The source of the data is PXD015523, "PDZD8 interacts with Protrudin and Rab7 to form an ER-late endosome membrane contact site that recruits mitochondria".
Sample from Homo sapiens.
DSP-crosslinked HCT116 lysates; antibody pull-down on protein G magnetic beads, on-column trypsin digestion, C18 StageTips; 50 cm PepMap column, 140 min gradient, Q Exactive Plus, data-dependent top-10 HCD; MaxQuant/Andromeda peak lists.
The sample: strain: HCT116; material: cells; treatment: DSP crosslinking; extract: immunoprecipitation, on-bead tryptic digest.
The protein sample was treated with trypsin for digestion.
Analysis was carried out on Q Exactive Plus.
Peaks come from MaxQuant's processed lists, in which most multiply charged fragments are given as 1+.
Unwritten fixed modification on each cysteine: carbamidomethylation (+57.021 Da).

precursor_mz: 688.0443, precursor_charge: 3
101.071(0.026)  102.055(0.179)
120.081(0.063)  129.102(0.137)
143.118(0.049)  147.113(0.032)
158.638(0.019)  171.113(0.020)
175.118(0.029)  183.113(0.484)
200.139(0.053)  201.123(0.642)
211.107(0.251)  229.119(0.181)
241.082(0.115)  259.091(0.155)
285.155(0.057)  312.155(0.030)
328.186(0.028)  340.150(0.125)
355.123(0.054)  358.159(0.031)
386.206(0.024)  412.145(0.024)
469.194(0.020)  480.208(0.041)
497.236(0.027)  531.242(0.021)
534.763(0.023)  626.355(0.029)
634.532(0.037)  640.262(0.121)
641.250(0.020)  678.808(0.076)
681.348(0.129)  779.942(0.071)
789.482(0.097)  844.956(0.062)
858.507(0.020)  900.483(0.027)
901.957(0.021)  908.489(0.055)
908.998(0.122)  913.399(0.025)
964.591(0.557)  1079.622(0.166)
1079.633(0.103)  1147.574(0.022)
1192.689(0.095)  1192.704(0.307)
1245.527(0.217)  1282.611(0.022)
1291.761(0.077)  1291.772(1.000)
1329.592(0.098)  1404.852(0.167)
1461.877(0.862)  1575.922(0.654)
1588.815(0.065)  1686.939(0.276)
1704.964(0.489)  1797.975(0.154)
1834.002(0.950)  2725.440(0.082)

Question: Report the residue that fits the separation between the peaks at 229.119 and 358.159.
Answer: Difference 129.040, in line with glutamate (E) (residue mass 129.043).

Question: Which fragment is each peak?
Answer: 147.113 = y1 | 626.355 = y6 | 964.591 = y9 | 1079.622 = y10 | 1192.704 = y11 | 1291.772 = y12 | 1404.852 = y13 | 1461.877 = y14 | 1575.922 = y15 | 1704.964 = y16 | 1834.002 = y17 | 229.119 = b2 | 358.159 = b3 | 129.102 = y1-H2O | 779.942 = y15-NH3^2 | 1686.939 = y16-H2O | 908.998 = y17-NH3^2 | 211.107 = b2-H2O | 340.150 = b3-H2O | 469.194 = b4-H2O | 640.262 = b6-H2O | 102.055 = a1 | 201.123 = a2 | 143.118 = int GI-CO | 171.113 = int GI | 200.139 = int KA | 241.082 = int EE-H2O | 259.091 = int EE | 285.155 = int NGI | 328.186 = int VLD

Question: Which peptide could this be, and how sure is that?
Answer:
1. EVEENGIVLDPLKATHAVK 99%

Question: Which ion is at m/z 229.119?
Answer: Assignment for m/z 229.119: b2, i.e. the first 2 residues (EV), charge 1+.